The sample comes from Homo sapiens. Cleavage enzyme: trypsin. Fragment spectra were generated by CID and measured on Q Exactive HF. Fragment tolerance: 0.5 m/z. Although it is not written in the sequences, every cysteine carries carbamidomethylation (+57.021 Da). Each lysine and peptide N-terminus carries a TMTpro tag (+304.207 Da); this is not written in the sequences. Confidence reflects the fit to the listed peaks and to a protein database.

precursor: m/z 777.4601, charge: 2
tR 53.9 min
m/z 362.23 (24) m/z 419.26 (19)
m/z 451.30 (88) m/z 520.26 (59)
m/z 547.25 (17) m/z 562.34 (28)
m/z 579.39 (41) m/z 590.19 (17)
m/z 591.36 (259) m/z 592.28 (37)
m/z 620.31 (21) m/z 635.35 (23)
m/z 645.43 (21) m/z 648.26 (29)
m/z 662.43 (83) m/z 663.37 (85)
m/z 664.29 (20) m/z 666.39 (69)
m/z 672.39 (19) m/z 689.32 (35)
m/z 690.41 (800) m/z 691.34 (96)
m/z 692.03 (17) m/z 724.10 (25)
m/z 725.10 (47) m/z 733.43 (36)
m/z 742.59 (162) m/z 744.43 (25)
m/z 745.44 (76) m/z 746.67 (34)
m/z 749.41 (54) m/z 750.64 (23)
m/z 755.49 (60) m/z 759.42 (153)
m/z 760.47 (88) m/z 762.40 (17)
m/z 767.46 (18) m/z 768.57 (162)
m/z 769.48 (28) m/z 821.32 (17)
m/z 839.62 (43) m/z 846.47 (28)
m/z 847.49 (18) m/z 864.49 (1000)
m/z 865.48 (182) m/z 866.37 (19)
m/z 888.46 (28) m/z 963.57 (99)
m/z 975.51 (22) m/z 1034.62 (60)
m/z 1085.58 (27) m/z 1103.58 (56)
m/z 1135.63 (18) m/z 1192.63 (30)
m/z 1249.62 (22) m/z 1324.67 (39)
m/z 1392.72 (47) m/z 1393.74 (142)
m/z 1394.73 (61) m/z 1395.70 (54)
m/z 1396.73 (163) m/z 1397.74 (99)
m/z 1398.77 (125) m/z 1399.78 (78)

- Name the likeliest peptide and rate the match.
  GGTAVPTSQK [99%]

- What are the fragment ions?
  b1 at 362.23, b2 at 419.26, y1 at 451.30, b3 at 520.26, y2-NH3 at 562.34, y2 at 579.39, b4 at 591.36, b4 13C at 592.28, a5 at 662.43, y3 at 666.39, b5-H2O at 672.39, b5 at 690.41, b5 13C at 691.34, y4-H2O at 749.41, a6 at 759.42, y4 at 767.46, parent-H2O 2+ at 768.57, y5-H2O at 846.47, y5 at 864.49, y5 13C at 865.48, b7 at 888.46, y6 at 963.57, b8 at 975.51, y7 at 1034.62, b9-H2O at 1085.58, b9 at 1103.58, y9 at 1192.63